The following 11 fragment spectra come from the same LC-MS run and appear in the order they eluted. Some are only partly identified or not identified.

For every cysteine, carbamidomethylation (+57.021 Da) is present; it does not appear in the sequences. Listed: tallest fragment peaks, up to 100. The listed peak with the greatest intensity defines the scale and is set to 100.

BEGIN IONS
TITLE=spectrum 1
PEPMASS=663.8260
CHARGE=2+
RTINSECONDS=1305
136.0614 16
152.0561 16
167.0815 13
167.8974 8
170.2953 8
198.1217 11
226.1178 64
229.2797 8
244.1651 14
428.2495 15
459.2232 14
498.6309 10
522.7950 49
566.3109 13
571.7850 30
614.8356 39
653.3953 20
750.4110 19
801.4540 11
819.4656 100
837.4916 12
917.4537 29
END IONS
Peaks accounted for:
  167.08 b2-H2O
  198.12 internal PQ-CO
  226.12 internal PQ
  244.17 y2
  428.25 y4
  459.22 y8++
  522.80 y10-H3PO4++
  566.31 y11-H3PO4++
  571.79 y10++
  614.84 parent-H3PO4++
  653.40 y6
  819.47 y8-H3PO4
  917.45 y8
Top hit: PSPQPS(+79.97)PKPSPK [very strong, 99%]
Share of listed intensity explained: 79%
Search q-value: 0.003
Residues whose order the peaks leave open: P1-S2, P3-Q4, P5-S6, P7-K8, P9-S10, P11-K12

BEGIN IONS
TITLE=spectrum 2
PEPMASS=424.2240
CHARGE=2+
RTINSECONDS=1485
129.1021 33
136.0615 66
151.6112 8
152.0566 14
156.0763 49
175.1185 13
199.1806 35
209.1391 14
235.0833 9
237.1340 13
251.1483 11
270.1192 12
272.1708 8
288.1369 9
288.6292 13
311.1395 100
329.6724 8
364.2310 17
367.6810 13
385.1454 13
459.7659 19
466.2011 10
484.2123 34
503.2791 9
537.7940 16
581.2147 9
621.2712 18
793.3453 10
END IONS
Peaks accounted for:
  156.08 y1
  199.18 a2
  209.14 internal HV-CO
  237.13 internal HV
  251.15 internal LH
  270.12 y2
  311.14 y5++
  364.23 b3
  367.68 y6++
  385.15 y3
  466.20 y4-H2O
  484.21 y4
  621.27 y5
Top hit: ILHVDNH [very strong, 99%]
Share of listed intensity explained: 58%
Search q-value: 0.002
Residues whose order the peaks leave open: none

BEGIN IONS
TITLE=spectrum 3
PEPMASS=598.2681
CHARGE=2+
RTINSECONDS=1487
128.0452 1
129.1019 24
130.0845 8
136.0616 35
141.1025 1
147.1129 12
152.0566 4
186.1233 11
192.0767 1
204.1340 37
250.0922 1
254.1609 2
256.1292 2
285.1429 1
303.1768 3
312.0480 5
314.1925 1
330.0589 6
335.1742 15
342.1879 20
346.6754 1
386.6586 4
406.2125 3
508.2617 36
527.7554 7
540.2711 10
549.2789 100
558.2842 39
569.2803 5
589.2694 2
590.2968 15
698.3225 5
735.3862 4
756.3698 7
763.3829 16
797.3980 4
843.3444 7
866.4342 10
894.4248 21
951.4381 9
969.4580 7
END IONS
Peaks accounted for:
  129.10 y1-H2O
  130.08 y1-NH3
  147.11 y1
  186.12 y2-H2O
  204.13 y2
  254.16 internal RP
  256.13 internal PSA
  314.19 a4
  335.17 y3
  342.19 b4
  346.68 b8-H3PO4++
  386.66 b8-H2O++
  406.21 y4
  508.26 b6-H3PO4
  549.28 parent-H3PO4++
  590.30 y6
  756.37 y8-H3PO4
  763.38 b9-H3PO4
  843.34 b9-H2O
  894.42 b10-H3PO4
  951.44 b11-H3PO4
Top hit: AGGRPS(+79.97)PSAMGK [very strong, 99%]
Share of listed intensity explained: 70%
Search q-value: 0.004
Residues whose order the peaks leave open: A1-R4, P5-S6, P7-S8

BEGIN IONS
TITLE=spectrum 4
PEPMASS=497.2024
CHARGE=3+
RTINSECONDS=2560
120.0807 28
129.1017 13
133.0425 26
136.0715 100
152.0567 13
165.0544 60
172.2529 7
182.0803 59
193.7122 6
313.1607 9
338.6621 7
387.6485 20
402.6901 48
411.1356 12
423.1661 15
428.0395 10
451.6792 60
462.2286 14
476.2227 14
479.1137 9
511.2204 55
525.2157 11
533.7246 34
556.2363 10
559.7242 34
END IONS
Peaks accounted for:
  120.08 Imm-F
  133.04 Imm-C(cam)
  182.08 y1
  313.16 b3-H3PO4
  338.66 b6-H3PO4++
  387.65 b6++
  402.69 b8-H3PO4++
  411.14 b3
  423.17 b7++
  451.68 b8++
  476.22 b9-H3PO4++
  525.22 b9++
  556.24 b10-H3PO4++
Top hit: SRS(+79.97)PHEAGFCVY [moderate, 70%] / S(+79.97)RSPHEAGFCVY [very weak, 25%]
The doubt is over which residue is modified.

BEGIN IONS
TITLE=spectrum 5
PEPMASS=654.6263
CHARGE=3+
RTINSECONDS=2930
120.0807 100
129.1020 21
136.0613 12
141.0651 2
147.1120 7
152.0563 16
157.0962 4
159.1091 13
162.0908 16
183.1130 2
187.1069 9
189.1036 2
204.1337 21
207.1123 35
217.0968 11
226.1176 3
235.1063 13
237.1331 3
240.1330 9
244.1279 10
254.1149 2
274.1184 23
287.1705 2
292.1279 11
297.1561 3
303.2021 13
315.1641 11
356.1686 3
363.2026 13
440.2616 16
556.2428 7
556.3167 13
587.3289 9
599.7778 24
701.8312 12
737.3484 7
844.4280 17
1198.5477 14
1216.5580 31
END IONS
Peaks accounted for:
  120.08 Imm-F
  129.10 y1-H2O
  147.11 y1
  157.10 internal GV
  187.11 y2-NH3
  204.13 y2
  207.11 a2
  217.10 b2-H2O
  226.12 internal SGV-H2O
  235.11 b2
  237.13 internal HV
  244.13 internal SGV
  274.12 b3-H2O
  292.13 b3
  303.20 y3
  315.16 internal SGVA
  356.17 internal AFH
  440.26 y4
  587.33 y5
  701.83 y14-H3PO4++
  737.35 y15-H3PO4++
  844.43 y8
  1216.56 y12-H3PO4
Top hit: FSGVASVES(+79.97)SSGEAFHVGK [very weak, 35%] / FSGVAS(+79.97)VESSSGEAFHVGK [very weak, 25%] / FSGVASVESSS(+79.97)GEAFHVGK [very weak, 20%] / FSGVASVESS(+79.97)SGEAFHVGK [very weak, 15%]
The doubt is over which residue is modified.

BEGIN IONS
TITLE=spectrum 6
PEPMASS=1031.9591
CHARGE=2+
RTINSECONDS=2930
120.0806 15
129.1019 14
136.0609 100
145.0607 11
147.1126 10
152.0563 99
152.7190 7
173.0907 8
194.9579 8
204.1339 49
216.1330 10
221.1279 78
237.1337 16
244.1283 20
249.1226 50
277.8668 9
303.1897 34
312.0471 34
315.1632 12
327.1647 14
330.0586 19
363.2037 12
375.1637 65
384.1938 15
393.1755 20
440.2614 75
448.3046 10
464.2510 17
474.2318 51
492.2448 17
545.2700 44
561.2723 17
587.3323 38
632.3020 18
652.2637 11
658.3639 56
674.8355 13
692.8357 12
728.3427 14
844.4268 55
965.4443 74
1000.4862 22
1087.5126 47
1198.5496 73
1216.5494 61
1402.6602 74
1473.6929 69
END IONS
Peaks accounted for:
  120.08 Imm-F
  129.10 y1-H2O
  145.06 internal SG
  147.11 y1
  204.13 y2
  221.13 a2
  237.13 internal HV
  244.13 internal SGV
  249.12 b2
  315.16 internal SGVA
  375.16 b4-H2O
  393.18 b4
  440.26 y4
  464.25 a5
  474.23 b5-H2O
  492.24 b5
  545.27 b6-H2O
  587.33 y5
  632.30 b7-H2O
  658.36 y6
  844.43 y8
  1000.49 y10-H3PO4
  1087.51 y11-H3PO4
  1216.55 y12-H3PO4
  1402.66 y14-H3PO4
  1473.69 y15-H3PO4
Top hit: TFSGVASVESSS(+79.97)GEAFHVGK [moderate, 80%] / TFSGVASVESS(+79.97)SGEAFHVGK [very weak, 15%]
The doubt is over which residue is modified.

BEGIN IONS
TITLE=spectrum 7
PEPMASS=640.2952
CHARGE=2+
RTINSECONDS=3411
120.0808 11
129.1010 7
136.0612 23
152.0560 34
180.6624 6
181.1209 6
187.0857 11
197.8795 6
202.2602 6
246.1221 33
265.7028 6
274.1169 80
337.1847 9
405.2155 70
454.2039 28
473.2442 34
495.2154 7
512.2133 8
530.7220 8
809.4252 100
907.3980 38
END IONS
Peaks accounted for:
  246.12 a2
  274.12 b2
  405.22 y9-H3PO4++
  454.20 y9++
  473.24 y5
  809.43 y9-H3PO4
  907.40 y9
Top hit: SWVPGLS(+79.97)PGGSR [strong, 85%]
Share of listed intensity explained: 72%
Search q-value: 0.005
Residues whose order the peaks leave open: S1-W2, P4-S7, P8-R12

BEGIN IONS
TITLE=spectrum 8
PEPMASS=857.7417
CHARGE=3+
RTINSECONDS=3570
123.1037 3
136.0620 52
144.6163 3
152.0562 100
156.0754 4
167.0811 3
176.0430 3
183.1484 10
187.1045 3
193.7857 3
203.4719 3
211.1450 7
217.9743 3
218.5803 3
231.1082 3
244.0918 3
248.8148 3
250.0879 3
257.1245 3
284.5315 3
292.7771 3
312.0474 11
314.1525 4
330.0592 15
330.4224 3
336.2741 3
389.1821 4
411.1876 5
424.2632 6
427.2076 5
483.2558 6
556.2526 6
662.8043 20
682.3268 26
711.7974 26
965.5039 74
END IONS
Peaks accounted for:
  156.08 y1
  257.12 y2
  424.26 b4
  427.21 b9-H3PO4++
  483.26 y9++
  556.25 b11-H3PO4++
  662.80 b13-H3PO4++
  711.80 b13++
  965.50 y9
Top hit: RGPLTSGS(+79.97)DEENVALPLGDNVLTH [weak, 40%] / RGPLTS(+79.97)GSDEENVALPLGDNVLTH [very weak, 30%] / RGPLT(+79.97)SGSDEENVALPLGDNVLTH [very weak, 20%]
The doubt is over which residue is modified.

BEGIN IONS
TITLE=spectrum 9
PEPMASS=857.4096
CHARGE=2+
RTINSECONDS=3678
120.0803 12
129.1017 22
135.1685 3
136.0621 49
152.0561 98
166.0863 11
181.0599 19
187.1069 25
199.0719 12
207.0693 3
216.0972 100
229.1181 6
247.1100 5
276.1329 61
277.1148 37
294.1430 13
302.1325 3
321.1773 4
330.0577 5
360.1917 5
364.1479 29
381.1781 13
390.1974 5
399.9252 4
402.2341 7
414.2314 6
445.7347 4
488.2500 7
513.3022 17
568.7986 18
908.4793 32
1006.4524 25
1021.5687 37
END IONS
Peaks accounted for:
  120.08 Imm-F
  166.09 y1
  276.13 y2-H2O
  277.11 y2-NH3
  294.14 y2
  302.13 internal DVS
  364.15 y3-NH3
  381.18 y3
  414.23 b4
  513.30 b5
  568.80 b11-H3PO4++
  908.48 b9-H3PO4
  1006.45 b9
  1021.57 b10-H3PO4
Top hit: KLGDVS(+79.97)PTQIDVSQF [strong, 95%]
Share of listed intensity explained: 45%
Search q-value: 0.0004
Residues whose order the peaks leave open: K1-D4, S6-Q9, I10-V12

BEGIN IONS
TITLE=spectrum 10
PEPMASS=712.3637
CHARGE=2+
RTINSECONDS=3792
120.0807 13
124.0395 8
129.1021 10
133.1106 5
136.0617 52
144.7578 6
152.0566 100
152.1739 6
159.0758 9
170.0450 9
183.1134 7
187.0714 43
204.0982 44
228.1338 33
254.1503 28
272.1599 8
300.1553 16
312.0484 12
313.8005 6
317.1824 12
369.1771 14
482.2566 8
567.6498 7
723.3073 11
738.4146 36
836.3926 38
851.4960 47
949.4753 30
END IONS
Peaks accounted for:
  159.08 internal GT
  187.07 y2-NH3
  204.10 y2
  228.13 internal LN
  254.15 internal IGT-H2O
  272.16 internal IGT
  300.16 y3-NH3
  317.18 y3
  723.31 b6
  738.41 b7-H3PO4
  836.39 b7
  851.50 b8-H3PO4
  949.48 b8
Top hit: KQS(+79.97)LGELIGTLNA [strong, 90%]
Share of listed intensity explained: 58%
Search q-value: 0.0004
Residues whose order the peaks leave open: K1-E6, G9-T10, N12-A13

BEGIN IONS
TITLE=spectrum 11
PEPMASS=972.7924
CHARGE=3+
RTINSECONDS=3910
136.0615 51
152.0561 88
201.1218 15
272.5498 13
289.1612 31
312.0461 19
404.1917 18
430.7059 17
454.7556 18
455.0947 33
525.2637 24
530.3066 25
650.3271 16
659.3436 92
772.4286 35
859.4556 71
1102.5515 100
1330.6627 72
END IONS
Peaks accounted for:
  201.12 internal LS
  289.16 y2
  525.26 b6
  530.31 y4
  659.34 y5
  772.43 y6
  859.46 y7
  1102.55 y9
  1330.66 y11
Top hit: GAGPELSTGPSPGS(+79.97)PTLDIDQSIEQLNR [weak, 40%] / GAGPELSTGPS(+79.97)PGSPTLDIDQSIEQLNR [very weak, 35%] / GAGPELS(+79.97)TGPSPGSPTLDIDQSIEQLNR [very weak, 5%]
The doubt is over which residue is modified.

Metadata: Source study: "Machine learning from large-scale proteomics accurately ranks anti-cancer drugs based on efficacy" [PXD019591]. Sample source (organism): Homo sapiens. Experimental condition: material: cancer cell line. The digesting enzyme was trypsin. Tandem mass spectra were obtained on Q Exactive Plus.